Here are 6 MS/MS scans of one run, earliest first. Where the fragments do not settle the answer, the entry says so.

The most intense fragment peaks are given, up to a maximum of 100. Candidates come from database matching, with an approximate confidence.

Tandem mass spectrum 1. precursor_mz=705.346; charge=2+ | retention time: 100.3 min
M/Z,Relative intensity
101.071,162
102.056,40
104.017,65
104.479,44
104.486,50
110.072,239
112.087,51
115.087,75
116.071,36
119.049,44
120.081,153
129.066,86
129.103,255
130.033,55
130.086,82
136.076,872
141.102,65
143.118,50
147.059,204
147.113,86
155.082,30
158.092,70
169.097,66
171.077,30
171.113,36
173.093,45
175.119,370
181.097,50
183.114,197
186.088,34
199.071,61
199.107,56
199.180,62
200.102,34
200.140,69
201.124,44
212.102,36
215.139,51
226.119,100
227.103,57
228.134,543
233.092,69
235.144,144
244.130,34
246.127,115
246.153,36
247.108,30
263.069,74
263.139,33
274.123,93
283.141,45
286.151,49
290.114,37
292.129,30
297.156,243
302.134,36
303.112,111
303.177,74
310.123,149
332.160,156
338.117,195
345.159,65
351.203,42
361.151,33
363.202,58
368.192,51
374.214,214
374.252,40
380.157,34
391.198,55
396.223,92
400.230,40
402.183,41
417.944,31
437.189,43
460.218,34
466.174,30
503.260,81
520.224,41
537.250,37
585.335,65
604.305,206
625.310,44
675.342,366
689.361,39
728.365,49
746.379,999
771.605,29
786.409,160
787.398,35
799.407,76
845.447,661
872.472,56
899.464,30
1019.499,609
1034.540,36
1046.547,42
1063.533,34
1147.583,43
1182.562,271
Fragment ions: 175.12 -> y1 +R | 246.15 -> y2 +A | 303.18 -> y3 +G | 374.21 -> y4 +A | 503.26 -> y5 +E | 604.31 -> y6 +T | 675.34 -> y7 +A | 746.38 -> y8 +A | 845.45 -> y9 +V | 1019.50 -> y10 +C[Propionamide] | 1182.56 -> y11 +Y | 129.07 -> b2 +GA | 228.13 -> b3 +V | 391.20 -> b4 +Y | 158.09 -> y1-NH3 | 286.15 -> y3-NH3 | 728.37 -> y8-H2O | 101.07 -> a2 | 200.14 -> a3 | 363.20 -> a4 | 143.12 -> int AV-CO | 155.08 -> int AT-H2O | 171.11 -> int AV | 173.09 -> int AT | 200.10 -> int AGA | 226.12 -> int AAT-H2O | 235.14 -> int VY-CO | 244.13 -> int AAT | 246.13 -> int C[Propionamide]V-CO | 263.14 -> int VY | 274.12 -> int C[Propionamide]V | 302.13 -> int ATE | 310.12 -> int YC[Propionamide]-CO | 338.12 -> int YC[Propionamide] | 345.16 -> int C[Propionamide]VA | 102.06 -> immonium E | 112.09 -> immonium R-NH3 | 136.08 -> immonium Y
Peptide candidates:
1) GAVYC[Propionamide]VAATEAGAR (prob. 90%)
Matched intensity: 63% | From protein: Bifunctional protein PutA (L490_1821, A0ABR4RCS8) | Neutral mass: 1408.677 Da | Stretches of unproven order: G1-A2

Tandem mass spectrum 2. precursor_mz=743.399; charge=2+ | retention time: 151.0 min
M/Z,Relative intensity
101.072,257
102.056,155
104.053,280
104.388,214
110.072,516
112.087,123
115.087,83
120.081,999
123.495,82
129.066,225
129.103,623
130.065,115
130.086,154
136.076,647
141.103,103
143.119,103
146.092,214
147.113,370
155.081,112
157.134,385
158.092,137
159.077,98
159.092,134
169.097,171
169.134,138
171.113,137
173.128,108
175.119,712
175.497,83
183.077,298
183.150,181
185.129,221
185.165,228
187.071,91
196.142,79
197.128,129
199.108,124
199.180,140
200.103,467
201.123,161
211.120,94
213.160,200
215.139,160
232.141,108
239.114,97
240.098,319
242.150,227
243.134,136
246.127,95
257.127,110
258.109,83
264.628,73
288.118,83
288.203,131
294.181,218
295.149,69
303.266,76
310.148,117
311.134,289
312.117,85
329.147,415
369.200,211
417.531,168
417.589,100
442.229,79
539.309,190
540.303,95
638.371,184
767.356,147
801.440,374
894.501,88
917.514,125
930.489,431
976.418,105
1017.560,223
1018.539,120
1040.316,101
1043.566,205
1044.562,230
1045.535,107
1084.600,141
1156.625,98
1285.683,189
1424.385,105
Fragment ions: 175.12 -> y1 +R | 369.20 -> y3 +GH | 539.31 -> y5 +GI | 638.37 -> y6 +V | 801.44 -> y7 +Y | 930.49 -> y8 +E | 1043.57 -> y9 +L | 1285.68 -> y11 +EL | 200.10 -> b2 +AQ | 329.15 -> b3 +E | 442.23 -> b4 +L | 158.09 -> y1-NH3 | 295.15 -> y2-NH3 | 183.08 -> b2-NH3 | 311.13 -> b3-H2O | 312.12 -> b3-NH3 | 101.07 -> immonium Q | 102.06 -> immonium E | 110.07 -> immonium H | 112.09 -> immonium R-NH3 | 136.08 -> immonium Y | 1044.56 -> y9 M+1
Peptide candidates:
1) AQELLEYVGIGHR as its M+1 isotope (prob. 99%)
Matched intensity: 38% | From protein: Branched-chain amino acid ABC transporter (L490_1825, A0ABR4RCQ3) | Neutral mass: 1484.783 Da (M+1 peak) | Stretches of unproven order: A1-Q2, G9-I10, G11-H12

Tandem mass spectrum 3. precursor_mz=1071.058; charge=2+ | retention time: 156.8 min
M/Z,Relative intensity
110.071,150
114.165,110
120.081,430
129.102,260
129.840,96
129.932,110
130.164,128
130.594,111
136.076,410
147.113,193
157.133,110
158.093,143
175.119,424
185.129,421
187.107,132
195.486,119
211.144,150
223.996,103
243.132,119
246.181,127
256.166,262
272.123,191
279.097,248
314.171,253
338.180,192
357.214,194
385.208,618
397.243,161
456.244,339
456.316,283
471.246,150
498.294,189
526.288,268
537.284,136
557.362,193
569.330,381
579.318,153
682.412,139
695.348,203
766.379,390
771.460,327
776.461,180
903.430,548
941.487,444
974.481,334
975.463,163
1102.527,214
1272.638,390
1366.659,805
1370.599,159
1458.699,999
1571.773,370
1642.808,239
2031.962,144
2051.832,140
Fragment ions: 175.12 -> y1 +R | 338.18 -> y2 +Y | 537.28 -> y4 +AQ | 695.35 -> y6 +AS | 766.38 -> y7 +A | 903.43 -> y8 +H | 974.48 -> y9 +A | 1102.53 -> y10 +Q | 1272.64 -> y12 +GL | 1458.70 -> y14 +GE | 1571.77 -> y15 +L | 1642.81 -> y16 +A | 185.13 -> b2 +IA | 256.17 -> b3 +A | 385.21 -> b4 +E | 498.29 -> b5 +L | 569.33 -> b6 +A | 682.41 -> b7 +L | 158.09 -> y1-NH3 | 157.13 -> a2 | 357.21 -> a4 | 243.13 -> int EL | 272.12 -> int AAE | 314.17 -> int AEL | 110.07 -> immonium H | 136.08 -> immonium Y
Peptide candidates:
1) IAAELALGEGLQAHAASAQYR as its M+1 isotope (prob. 99%)
Matched intensity: 56% | From protein: Histidinol dehydrogenase (hisD, Q7WDY4) | Neutral mass: 2140.101 Da (M+1 peak) | Stretches of unproven order: I1-A2, G8-E9, G10-L11, A16-S17, A18-Q19

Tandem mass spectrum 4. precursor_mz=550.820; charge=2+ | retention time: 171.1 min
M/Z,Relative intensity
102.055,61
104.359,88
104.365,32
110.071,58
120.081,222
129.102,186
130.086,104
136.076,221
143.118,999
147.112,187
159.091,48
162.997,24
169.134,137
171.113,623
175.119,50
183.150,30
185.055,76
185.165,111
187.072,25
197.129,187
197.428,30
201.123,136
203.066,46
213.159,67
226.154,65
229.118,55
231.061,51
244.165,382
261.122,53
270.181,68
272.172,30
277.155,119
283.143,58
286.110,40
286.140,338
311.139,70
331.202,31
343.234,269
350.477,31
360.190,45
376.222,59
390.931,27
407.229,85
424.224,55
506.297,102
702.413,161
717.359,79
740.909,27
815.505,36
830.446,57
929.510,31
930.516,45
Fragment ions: 147.11 -> y1 +K | 343.23 -> y3 +PV | 506.30 -> y4 +Y | 702.41 -> y6 +PV | 815.51 -> y7 +L | 171.11 -> b2 +GL | 286.14 -> b3 +D | 129.10 -> y1-H2O | 130.09 -> y1-NH3 | 143.12 -> a2 | 169.13 -> int PV-CO | 197.13 -> int PV | 201.12 -> int LD-CO | 229.12 -> int LD | 261.12 -> int YP | 360.19 -> int PVY | 136.08 -> immonium Y
Peptide candidates:
1) GLDLPVYPVK (prob. 95%)
2) GLDLPVYVPK (prob. 5%)
Matched intensity: 62% | From protein: D-amino acid dehydrogenase (dadA, Q7WI07) | Neutral mass: 1099.625 Da | Stretches of unproven order: G1-L2, P5-V6, P8-V9

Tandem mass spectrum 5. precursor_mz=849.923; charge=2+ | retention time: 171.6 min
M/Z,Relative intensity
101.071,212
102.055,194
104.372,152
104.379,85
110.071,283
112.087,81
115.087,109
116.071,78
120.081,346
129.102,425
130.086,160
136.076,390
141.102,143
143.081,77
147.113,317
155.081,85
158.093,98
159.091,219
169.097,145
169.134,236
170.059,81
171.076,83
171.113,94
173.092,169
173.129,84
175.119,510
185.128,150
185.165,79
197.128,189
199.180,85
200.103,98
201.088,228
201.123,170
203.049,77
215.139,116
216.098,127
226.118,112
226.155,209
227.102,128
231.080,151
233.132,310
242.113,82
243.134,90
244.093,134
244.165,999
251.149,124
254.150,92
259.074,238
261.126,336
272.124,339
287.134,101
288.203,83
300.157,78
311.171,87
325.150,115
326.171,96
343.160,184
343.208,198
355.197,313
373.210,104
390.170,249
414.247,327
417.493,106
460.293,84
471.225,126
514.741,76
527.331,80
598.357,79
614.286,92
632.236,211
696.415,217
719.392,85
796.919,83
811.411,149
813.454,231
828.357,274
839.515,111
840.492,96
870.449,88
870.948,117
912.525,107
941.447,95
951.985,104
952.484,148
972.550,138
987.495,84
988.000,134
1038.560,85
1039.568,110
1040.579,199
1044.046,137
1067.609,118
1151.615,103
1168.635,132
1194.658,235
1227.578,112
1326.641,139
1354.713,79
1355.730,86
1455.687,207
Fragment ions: 147.11 -> y1 +K | 244.17 -> y2 +P | 373.21 -> y3 +E | 1067.61 -> y10 | 259.07 -> b2 +M[Oxidation]E[Dehydrated] | 632.24 -> b5 +FPE | 828.36 -> b7 +PV | 941.45 -> b8 +I | 1227.58 -> b11 +SQA | 1326.64 -> b12 +V | 1455.69 -> b13 +E | 129.10 -> y1-H2O | 130.09 -> y1-NH3 | 226.16 -> y2-H2O | 355.20 -> y3-H2O | 231.08 -> a2 | 287.13 -> int SQA | 300.16 -> int AVE | 326.17 -> int EPV | 471.23 -> int FPEP | 101.07 -> immonium Q | 102.06 -> immonium E | 120.08 -> immonium F
Peptide candidates:
1) M[Oxidation]E[Dehydrated]FPEPVISQAVEPK (prob. 80%)
2) M[Oxidation]EFPE[Dehydrated]PVISQAVEPK (prob. 5%)
From protein: Elongation factor G 1 (fusA1, Q7WRC7) | Neutral mass: 1697.831 Da

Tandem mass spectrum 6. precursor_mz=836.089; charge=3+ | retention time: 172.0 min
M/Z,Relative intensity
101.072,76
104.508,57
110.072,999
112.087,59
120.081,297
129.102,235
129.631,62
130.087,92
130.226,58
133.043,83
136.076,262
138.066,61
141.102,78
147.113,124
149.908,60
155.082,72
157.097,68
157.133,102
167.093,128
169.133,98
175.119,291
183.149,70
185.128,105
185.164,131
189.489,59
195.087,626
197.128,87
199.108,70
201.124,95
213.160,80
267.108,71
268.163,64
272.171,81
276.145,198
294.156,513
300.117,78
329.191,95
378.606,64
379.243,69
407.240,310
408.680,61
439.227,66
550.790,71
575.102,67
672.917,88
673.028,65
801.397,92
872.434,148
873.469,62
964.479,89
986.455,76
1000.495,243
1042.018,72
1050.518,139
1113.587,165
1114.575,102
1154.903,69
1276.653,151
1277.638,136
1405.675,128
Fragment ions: 175.12 -> y1 +R | 272.17 -> y2 +P | 329.19 -> y3 +G | 801.40 -> y7 | 872.43 -> y8 +A | 1000.50 -> y9 +Q | 1113.59 -> y10 +L | 1276.65 -> y11 +Y | 1405.68 -> y12 +E | 195.09 -> b2 +HG | 294.16 -> b3 +V | 407.24 -> b4 +L | 550.79 -> b11++ | 276.15 -> b3-H2O | 167.09 -> a2 | 379.24 -> a4 | 129.10 -> int GV-CO | 155.08 -> int GP | 157.10 -> int GV | 157.13 -> int AL-CO | 185.13 -> int AL | 185.16 -> int VL-CO | 213.16 -> int VL | 267.11 -> int HE | 268.16 -> int PLG | 101.07 -> immonium Q | 110.07 -> immonium H | 112.09 -> immonium R-NH3 | 133.04 -> immonium C(cam) | 136.08 -> immonium Y
Peptide candidates:
1) HGVLPLGTMGHEYLQAC[Carbamidomethyl]QALGPR as its M+1 isotope (prob. 99%)
Matched intensity: 69% | From protein: Nicotinate phosphoribosyltransferase (pncB, Q7WCZ8) | Neutral mass: 2505.245 Da (M+1 peak) | Stretches of unproven order: H1-G2, P5-H11, C17-L20

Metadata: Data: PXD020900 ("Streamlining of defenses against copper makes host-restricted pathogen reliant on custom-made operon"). The sample comes from Bordetella bronchiseptica. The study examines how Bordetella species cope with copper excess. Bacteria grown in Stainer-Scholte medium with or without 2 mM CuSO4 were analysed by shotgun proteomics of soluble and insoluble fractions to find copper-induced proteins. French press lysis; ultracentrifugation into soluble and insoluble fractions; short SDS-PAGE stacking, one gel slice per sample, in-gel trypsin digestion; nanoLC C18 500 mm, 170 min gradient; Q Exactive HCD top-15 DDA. The sample: material: cells; medium: Stainer-Scholte medium. Proteins were subjected to digestion with trypsin. Source instrument: Q Exactive.